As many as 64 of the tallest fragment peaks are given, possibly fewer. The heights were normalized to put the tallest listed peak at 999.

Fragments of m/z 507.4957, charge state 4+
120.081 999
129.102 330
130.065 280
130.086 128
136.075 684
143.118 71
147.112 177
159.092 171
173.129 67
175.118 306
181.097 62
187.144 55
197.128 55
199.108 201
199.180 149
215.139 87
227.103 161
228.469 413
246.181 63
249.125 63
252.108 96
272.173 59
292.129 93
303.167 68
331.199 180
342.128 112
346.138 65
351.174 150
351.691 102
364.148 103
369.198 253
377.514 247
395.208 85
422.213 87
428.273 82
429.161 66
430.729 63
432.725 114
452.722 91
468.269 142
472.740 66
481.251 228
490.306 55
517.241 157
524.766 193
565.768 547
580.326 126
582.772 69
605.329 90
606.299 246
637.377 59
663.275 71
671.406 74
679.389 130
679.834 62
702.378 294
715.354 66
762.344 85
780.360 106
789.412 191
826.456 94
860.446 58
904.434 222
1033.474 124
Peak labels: 120.081 is imm(F), 175.118 is y1, 197.128 is int. VP, 199.108 is int. PE-28, 227.103 is int. PE, 249.125 is int. TF, 303.167 is y5^2, 342.128 is int. PED, 346.138 is b3-18, 351.691 is y6^2, 364.148 is b3, 369.198 is y3, 377.514 is y10^3, 395.208 is y7^2, 429.161 is int. PEDS, 452.722 is y8^2, 468.269 is y4, 517.241 is y9^2, 565.768 is y10^2, 605.329 is y5, 606.299 is y11-18^2, 663.275 is int. PEDSPH, 702.378 is y6, 715.354 is y13^2, 780.360 is b14^2, 789.412 is y7, 904.434 is y8, 1033.474 is y9
Putative peptide: FDTFSSLVPEDSPHVGHR
Est. probability: 0.99
Mods: none | Share of listed intensity explained: 51% | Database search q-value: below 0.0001 | Protein: Uncharacterized protein KIAA1671 (KIAA1671, Q9BY89)

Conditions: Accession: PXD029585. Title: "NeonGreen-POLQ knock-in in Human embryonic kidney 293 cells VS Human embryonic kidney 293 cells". The analysed material came from Homo sapiens. Recorded for this sample: strain: HEK-293T; material: nuclear extract; extract: mNeonGreen-Trap immunoprecipitation. Peptides were produced with trypsin as the protease. Spectra were recorded on Orbitrap Exploris 480 using HCD fragmentation.